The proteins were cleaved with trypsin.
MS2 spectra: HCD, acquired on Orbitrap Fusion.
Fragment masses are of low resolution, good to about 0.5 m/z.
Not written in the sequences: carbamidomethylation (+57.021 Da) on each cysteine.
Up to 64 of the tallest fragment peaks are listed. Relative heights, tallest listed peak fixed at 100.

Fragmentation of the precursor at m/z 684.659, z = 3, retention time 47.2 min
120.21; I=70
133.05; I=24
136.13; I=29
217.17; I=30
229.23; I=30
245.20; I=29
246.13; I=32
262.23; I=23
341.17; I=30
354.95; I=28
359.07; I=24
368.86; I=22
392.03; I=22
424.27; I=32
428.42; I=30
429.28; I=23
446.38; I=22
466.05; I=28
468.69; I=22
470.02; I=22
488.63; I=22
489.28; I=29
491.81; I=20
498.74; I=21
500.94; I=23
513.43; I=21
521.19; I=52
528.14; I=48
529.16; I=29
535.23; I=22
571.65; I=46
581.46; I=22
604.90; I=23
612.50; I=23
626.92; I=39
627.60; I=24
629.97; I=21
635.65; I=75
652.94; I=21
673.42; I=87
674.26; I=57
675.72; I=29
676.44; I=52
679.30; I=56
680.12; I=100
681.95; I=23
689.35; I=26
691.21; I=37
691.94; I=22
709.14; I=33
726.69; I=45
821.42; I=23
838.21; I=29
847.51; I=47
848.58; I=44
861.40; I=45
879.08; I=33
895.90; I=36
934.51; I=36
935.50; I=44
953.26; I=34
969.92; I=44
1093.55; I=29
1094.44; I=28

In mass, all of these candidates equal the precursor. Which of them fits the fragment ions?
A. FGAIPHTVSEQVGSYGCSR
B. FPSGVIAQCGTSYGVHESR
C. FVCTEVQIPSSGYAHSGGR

Answer: B
b and y ions matched: 4 for A, 14 for B and 4 for C.

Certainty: 0.99
Interpreted peaks: 120.21 (immonium F) | 136.13 (immonium Y) | 217.17 (a2) | 245.20 (b2) | 262.23 (y2) | 424.27 (y7²⁺) | 528.14 (y4) | 626.92 (y11²⁺) | 635.65 (y18³⁺) | 681.95 (y12-H2O²⁺) | 691.21 (y12²⁺) | 726.69 (y13²⁺) | 847.51 (y7) | 861.40 (y16²⁺) | 895.90 (b17²⁺) | 934.51 (y8) | 953.26 (y18²⁺)